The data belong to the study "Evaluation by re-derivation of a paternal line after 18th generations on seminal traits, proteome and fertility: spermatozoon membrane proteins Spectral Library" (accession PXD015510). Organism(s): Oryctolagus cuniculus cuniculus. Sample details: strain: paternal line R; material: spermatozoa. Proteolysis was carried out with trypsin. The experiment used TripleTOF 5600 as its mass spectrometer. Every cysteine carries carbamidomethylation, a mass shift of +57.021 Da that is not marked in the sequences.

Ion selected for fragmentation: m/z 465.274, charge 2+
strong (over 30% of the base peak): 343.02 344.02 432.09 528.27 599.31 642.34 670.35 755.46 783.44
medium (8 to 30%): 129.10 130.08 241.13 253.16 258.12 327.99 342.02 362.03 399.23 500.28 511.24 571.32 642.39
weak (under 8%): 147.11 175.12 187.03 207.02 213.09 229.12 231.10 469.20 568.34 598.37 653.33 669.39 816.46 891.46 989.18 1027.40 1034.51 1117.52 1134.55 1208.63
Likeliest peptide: LREEAALK (99%)
Mods: none
Formula: C40H72N12O13
Monoisotopic mass: 928.5342 Da
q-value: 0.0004
Protein: Protein FAM162A (FAM162A, G1SI31)
Location: 144-151
Taxon: Oryctolagus cuniculus
Measured neutral mass: 928.533 Da
Order taken from the database: R2-E3
Fragment assignments:
129.10  y1-H2O
130.08  y1-NH3
147.11  y1
253.16  b2-NH3
399.23  b3
500.28  a4
528.27  b4
599.31  b5
642.34  y6-H2O
653.33  b6-NH3
670.35  b6
783.44  b7
816.46  y7